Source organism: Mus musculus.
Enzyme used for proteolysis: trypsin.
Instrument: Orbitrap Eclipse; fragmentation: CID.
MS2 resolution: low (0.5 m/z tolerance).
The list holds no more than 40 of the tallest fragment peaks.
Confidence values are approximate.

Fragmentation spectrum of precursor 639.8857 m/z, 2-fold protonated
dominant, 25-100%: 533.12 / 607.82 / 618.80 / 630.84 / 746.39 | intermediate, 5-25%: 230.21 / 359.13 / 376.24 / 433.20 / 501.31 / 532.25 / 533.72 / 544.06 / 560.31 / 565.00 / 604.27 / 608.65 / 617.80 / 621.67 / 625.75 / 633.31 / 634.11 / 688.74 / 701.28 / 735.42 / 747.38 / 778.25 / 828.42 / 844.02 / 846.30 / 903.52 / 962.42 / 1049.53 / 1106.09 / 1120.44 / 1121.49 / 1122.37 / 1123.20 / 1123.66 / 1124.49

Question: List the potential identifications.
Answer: (+229.16)-STDLTVGK(+229.16)
ID confidence: confident

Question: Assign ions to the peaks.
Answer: [(359.13, "y1-NH3"), (376.24, "y1"), (433.20, "y2"), (532.25, "y3"), (533.12, "b3"), (630.84, "parent-H2O 2+"), (633.31, "y4"), (746.39, "y5"), (828.42, "b6-H2O"), (846.30, "b6"), (903.52, "b7"), (962.42, "y7")]

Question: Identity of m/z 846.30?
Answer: m/z 846.30 is assigned as b6, that is, the first 6 residues (STDLTV), charge 1+.

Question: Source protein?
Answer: Voltage-dependent P/Q-type calcium channel subunit alpha-1A (Cacna1a, P97445), residues 1899 to 1906.

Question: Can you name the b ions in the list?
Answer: b3, b6 and b7.